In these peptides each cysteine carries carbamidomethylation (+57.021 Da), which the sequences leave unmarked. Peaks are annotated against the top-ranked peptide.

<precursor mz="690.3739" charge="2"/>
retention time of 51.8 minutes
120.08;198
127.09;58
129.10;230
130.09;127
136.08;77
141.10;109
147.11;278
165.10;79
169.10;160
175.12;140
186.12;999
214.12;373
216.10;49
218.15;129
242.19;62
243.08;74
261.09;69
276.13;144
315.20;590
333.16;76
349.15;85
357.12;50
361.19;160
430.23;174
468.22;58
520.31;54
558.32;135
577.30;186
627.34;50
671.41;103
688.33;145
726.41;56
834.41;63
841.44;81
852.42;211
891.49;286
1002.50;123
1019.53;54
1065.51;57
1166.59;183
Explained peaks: 147.11: y1, 218.15: y2, 315.20: y3, 430.23: y4, 558.32: y5, 671.41: y6, 891.49: y8, 214.12: b2, 361.19: b3, 129.10: y1-H2O, 130.09: y1-NH3, 186.12: a2, 141.10: PA-CO internal, 169.10: PA internal, 242.19: LK internal, 276.13: FQ internal, 333.16: FQG internal, 349.15: QGY internal, 120.08: imm F, 136.08: imm Y
Interpretation: NVFQGYLKDPAK (99%)
Mods: none | Theoretical neutral mass: 1378.7245 Da | Precursor mass error: +6.3 ppm | Explained intensity: 71% | Protein: Long-chain-fatty-acid--CoA ligase 1 (ACSL1, P33121) | Organism: Homo sapiens | Stretches of unproven order: N1-V2, G5-Y6

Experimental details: In terms of species, the sample is from Homo sapiens. The sample: clinical group: histologically normal; time: fetal; material: liver; extract: basic reversed-phase peptide fractionation; method: basic reversed-phase fractionation, LTQ Orbitrap Elite; fraction: 35. Spectra were acquired by HCD fragmentation.